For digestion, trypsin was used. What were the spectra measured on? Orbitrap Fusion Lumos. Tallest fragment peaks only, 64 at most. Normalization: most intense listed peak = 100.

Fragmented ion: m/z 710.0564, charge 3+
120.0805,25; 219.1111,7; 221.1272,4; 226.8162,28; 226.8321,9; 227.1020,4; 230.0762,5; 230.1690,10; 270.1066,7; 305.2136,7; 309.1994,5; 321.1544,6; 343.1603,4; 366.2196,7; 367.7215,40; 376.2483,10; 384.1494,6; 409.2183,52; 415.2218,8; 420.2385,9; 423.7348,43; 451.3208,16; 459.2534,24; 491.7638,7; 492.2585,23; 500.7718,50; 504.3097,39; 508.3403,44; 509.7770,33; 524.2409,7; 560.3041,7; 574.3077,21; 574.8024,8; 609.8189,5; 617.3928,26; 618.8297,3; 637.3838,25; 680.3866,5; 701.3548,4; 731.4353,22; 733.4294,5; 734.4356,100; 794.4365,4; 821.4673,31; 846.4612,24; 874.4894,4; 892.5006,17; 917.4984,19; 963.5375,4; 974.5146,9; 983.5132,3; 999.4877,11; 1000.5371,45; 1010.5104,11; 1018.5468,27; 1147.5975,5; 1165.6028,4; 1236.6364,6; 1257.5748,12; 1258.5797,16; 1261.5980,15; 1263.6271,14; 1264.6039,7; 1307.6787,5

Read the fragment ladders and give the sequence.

The precursor is at m/z 710.0564, its charge is 3+, and its neutral mass is 2127.147 Da.

Beginning at water plus a proton (19.018), read the y ions from the C-terminus:
y1 451.3208: +432.3030 = K(+304.21)
y2 508.3403: +57.0195 = G
y3 637.3838: +129.0435 = E
y4 734.4356: +97.0518 = P
y5 821.4673: +87.0317 = S
y6 892.5006: +71.0333 = A
y7 963.5375: +71.0369 = A
Last y -> MH+ (whole peptide): 1164.62 = an open gap

b ladder from the N-terminus, baseline proton = 1.007:
b1 376.2483: +375.2410 = A with the terminal +304.21
b2 504.3097: +128.0614 = Q
b3 617.3928: +113.0831 = L/I
b4 731.4353: +114.0425 = N
b5 846.4612: +115.0259 = D
b6 917.4984: +71.0372 = A
b7 1018.5468: +101.0484 = T
b ion 1307.6787: +289.1319 = an open gap

Given the precursor mass, the b ion at 1018.5468 and the y ion at 963.5375 break bonds that are 147.08 apart: F

With a calculated mass of 2127.146 Da, [+304.2071]-AQLNDATFAASPEGK[+304.2071] is the matched peptide. Caveat: nothing in these steps tells L from I.

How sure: high, 99%
Assigned peaks: {"y1": 451.3208, "y2": 508.3403, "y3": 637.3838, "y4": 734.4356, "y4++": 367.7215, "y5": 821.4673, "y6": 892.5006, "y7": 963.5375, "b1": 376.2483, "b2": 504.3097, "b3": 617.3928, "b4": 731.4353, "b5": 846.4612, "b6": 917.4984, "b7": 1018.5468, "b10": 1307.6787, "y6-H2O": 874.4894, "b7-H2O": 1000.5371, "b8-H2O": 1147.5975, "int(FA)": 219.1111, "int(PE)": 227.1020, "int(ND)": 230.0762, "int(LND)": 343.1603, "Imm-F": 120.0805, "tag ion": 305.2136}